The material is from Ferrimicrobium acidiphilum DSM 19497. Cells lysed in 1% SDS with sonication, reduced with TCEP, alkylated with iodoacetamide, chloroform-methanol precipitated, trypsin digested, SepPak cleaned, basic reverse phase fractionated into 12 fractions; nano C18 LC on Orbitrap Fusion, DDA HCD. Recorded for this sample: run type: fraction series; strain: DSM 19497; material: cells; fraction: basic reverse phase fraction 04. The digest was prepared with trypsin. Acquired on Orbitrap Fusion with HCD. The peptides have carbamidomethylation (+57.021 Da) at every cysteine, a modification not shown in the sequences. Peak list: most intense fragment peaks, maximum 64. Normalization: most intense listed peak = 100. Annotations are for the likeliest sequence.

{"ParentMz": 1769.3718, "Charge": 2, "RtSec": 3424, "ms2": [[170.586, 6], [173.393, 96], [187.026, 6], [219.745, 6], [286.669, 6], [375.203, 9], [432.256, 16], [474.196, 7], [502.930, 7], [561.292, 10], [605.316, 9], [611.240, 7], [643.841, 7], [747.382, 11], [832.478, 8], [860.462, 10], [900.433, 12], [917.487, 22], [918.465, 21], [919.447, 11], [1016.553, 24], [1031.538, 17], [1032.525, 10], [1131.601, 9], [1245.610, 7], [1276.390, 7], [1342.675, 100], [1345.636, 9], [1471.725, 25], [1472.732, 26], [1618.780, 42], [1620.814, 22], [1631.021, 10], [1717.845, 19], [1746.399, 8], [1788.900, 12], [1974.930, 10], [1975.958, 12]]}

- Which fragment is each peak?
  y4: 432.256
y5 +E: 561.292
y6 +W: 747.382
y7 +L: 860.462
y8 +G: 917.487
y9 +V: 1016.553
y10 +D: 1131.601
y11 +N: 1245.610
y12 +P: 1342.675
y13 +E: 1471.725
y14 +F: 1618.780
y15 +V: 1717.845
y16 +A: 1788.900
b3 +LFN: 375.203
b5 +MV: 605.316
b9-H2O: 1031.538
b9-NH3: 1032.525
y13 M+1: 1472.732

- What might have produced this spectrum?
  LFNMVETTILDGTQWAVFEPNDVGLWEGVTR
ID confidence: 0.99

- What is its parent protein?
  Phage tail sheath protein (FEAC_28460, A0A0D8FR14), residues 421 to 451.